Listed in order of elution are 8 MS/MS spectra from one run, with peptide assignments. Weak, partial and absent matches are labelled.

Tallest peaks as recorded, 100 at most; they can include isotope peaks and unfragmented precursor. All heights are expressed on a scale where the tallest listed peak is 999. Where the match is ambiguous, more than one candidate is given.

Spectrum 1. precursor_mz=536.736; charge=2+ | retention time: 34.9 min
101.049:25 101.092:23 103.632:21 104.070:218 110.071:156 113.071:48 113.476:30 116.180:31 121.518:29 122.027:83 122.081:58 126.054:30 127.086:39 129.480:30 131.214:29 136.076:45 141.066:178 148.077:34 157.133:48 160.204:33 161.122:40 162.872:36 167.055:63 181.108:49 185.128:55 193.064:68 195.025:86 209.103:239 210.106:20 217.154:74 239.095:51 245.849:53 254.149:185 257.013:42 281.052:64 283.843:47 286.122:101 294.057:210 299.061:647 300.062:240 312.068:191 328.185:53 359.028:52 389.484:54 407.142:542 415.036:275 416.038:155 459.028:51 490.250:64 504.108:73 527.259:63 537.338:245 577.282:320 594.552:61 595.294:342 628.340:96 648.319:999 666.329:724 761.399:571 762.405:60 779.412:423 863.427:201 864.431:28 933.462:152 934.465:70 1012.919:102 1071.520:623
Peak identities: -
Top hit: unassigned

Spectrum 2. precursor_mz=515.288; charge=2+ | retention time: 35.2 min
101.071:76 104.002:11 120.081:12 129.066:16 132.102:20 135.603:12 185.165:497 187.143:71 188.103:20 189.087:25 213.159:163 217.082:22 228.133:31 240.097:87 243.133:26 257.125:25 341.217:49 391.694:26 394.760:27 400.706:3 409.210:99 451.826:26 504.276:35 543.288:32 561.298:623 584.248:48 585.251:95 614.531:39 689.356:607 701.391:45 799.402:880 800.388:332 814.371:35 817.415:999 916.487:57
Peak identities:
y1: 132.102
y4: 504.276
y5: 561.298
y6: 689.356
y7: 817.415
y7(2+): 409.210
y8: 916.487
b2: 213.159
b3: 341.217
y2-H2O: 243.133
y5-H2O: 543.288
y7-H2O: 799.402
y7-NH3: 800.388
a2: 185.165
VQ internal: 228.133
QQ internal: 257.125
imm Q: 101.071
Top hit: LVQQGSREL
Probability correct: 0.98
Close rivals: nothing close
Modified residues: none
Matched intensity: 88%
Backbone bonds with an ion: 6 of 8

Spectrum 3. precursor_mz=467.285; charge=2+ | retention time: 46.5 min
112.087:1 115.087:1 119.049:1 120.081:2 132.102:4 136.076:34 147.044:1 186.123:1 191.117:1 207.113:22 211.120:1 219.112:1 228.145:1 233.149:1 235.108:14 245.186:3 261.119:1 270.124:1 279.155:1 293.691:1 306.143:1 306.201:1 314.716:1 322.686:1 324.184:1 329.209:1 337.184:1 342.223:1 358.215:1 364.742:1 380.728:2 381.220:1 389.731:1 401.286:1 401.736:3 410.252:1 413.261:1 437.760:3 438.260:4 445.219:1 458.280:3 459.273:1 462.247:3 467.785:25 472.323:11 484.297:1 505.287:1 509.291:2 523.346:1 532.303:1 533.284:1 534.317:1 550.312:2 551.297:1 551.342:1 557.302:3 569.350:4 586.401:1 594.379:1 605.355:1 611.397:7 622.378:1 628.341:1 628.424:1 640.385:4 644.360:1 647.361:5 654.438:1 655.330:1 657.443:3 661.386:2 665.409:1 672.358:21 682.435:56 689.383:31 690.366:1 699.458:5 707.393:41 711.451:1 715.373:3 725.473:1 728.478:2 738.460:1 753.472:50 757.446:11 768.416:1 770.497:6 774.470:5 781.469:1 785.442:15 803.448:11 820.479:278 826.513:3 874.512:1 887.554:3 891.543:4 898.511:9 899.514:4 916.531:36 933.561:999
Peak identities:
y1: 132.102
y2: 245.186
y3: 401.286
y4: 472.323
y5: 628.424
y5(2+): 314.716
y6: 699.458
y7: 770.497
b2: 235.108
b3: 306.143
b4: 462.247
b5: 533.284
b6: 689.383
b7(2+): 401.736
y5-NH3: 611.397
y5-NH3(2+): 306.201
y6-NH3: 682.435
y7-NH3: 753.472
b4-NH3: 445.219
b6-NH3: 672.358
b7-NH3: 785.442
a2: 207.113
a5: 505.287
a6: 661.386
parent-H2O(2+): 458.280
parent: 933.561
imm R-NH3: 112.087
imm Y: 136.076
Top hit: YAARARLL
Probability correct: 0.90
Close rivals: nothing close
Modified residues: none
Matched intensity: 72%
Backbone bonds with an ion: 7 of 7

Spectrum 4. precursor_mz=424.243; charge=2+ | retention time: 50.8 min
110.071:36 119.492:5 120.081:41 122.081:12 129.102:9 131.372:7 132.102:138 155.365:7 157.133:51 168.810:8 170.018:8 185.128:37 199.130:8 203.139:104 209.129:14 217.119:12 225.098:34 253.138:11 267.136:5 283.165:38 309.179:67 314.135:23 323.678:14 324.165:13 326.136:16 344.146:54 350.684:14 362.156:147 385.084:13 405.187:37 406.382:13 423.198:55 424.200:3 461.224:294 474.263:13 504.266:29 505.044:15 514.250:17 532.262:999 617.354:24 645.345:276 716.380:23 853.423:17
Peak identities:
y1: 132.102
y2: 203.139
b2: 225.098
b3: 362.156
b4: 461.224
b5: 532.262
b6: 645.345
b7: 716.380
y2-H2O: 185.128
b3-H2O: 344.146
b5-H2O: 514.250
a5: 504.266
a6: 617.354
SHV internal: 324.165
imm H: 110.071
Top hit: HSHVALAL
Probability correct: 0.95
Close rivals: nothing close
Modified residues: none
Matched intensity: 81%
Backbone bonds with an ion: 6 of 7

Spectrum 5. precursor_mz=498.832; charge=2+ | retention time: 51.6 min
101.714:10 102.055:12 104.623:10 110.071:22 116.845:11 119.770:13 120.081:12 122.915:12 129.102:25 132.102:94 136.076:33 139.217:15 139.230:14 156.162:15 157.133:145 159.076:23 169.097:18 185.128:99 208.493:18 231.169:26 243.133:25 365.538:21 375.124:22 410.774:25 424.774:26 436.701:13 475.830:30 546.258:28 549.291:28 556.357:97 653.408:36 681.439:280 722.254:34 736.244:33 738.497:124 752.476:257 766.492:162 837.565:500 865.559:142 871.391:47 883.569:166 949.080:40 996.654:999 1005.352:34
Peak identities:
y1: 132.102
y2: 231.169
y8: 883.569
b2: 185.128
b5: 556.357
b6: 653.408
b7: 766.492
b8: 865.559
b8-NH3(2+): 424.774
a2: 157.133
a7: 738.497
a8: 837.565
parent: 996.654
Top hit: LASRKPLVL
Probability correct: 0.95
Close rivals: nothing close
Modified residues: none
Matched intensity: 69%
Backbone bonds with an ion: 6 of 8

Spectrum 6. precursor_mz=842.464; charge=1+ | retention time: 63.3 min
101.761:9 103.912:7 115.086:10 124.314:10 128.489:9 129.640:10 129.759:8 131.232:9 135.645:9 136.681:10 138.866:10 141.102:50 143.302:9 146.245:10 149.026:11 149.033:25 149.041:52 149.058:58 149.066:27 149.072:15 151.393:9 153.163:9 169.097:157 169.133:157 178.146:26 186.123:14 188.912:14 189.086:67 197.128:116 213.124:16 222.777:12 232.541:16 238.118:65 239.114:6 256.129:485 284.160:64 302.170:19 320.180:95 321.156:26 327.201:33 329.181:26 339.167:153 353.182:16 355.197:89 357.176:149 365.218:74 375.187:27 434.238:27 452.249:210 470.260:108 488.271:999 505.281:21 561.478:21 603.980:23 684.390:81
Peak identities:
y3: 320.180
y5: 488.271
y7: 684.390
b3: 256.129
b4: 355.197
b5: 452.249
y3-H2O: 302.170
y5-H2O: 470.260
b5-H2O: 434.238
a4: 327.201
AP-CO internal: 141.102
AP internal: 169.097
PV-CO internal: 169.133
ST internal: 189.086
PV internal: 197.128
PAST internal: 357.176
APVP internal: 365.218
Top hit: SAPVPASTL
Probability correct: 0.90
Close rivals: nothing close
Modified residues: none
Matched intensity: 77%
Backbone bonds with an ion: 5 of 8

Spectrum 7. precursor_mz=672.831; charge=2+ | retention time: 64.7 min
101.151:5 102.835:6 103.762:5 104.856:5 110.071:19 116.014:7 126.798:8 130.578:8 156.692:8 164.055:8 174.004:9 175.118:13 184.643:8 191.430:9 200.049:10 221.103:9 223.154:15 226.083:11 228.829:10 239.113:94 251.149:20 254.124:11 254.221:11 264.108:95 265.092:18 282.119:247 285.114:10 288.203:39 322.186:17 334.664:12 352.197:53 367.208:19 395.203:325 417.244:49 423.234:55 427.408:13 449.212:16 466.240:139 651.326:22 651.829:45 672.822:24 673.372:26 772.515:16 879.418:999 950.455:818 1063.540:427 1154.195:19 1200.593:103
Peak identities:
y8: 879.418
b2: 251.149
b4: 395.203
b5: 466.240
a2: 223.154
a4: 367.208
HSG-H2O internal: 264.108
HSG internal: 282.119
imm H: 110.071
Top hit: LHSGADIQQVGYG
Probability correct: 0.40
Close rivals: nothing close

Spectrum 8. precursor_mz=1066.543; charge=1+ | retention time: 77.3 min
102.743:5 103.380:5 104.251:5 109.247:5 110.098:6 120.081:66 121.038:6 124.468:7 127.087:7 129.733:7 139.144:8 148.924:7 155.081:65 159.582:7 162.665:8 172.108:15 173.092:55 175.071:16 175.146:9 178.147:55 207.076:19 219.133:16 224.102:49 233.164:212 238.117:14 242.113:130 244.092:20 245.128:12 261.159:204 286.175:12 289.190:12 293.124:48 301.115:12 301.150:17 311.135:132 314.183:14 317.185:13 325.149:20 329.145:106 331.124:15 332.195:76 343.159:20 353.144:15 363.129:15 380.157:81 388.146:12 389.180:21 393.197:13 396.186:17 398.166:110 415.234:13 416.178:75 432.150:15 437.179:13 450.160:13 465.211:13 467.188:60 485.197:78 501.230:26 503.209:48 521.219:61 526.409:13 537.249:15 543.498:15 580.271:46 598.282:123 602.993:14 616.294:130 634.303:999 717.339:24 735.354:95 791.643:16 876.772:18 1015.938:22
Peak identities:
y2: 219.133
y4: 393.197
y6: 537.249
y7: 634.303
y8: 735.354
b2: 261.159
b3: 332.195
y7-H2O: 616.294
y8-H2O: 717.339
a2: 233.164
PG-CO internal: 127.087
PG internal: 155.081
AT internal: 173.092
SS internal: 175.071
PGS-H2O internal: 224.102
PGS internal: 242.113
IAT internal: 286.175
PGSS internal: 329.145
TPGS internal: 343.159
PGSSS internal: 416.178
PGSSSS internal: 503.209
imm F: 120.081
Top hit: FIATPGSSSSL
Probability correct: 0.90
Close rivals: nothing close
Modified residues: none
Matched intensity: 65%
Backbone bonds with an ion: 6 of 10

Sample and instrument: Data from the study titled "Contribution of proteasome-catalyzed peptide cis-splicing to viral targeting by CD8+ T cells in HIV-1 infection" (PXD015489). The sample is from Homo sapiens. Sample details: strain: CD4.221 HLA-C*03:03 transfectant; material: B cell line cells; treatment: HIV-1 NL4-3 infection; extract: HLA class I-bound peptides (W6/32 immunoprecipitation). The peptides were analyzed without enzymatic digestion. The instrument in this experiment was Orbitrap Fusion Lumos.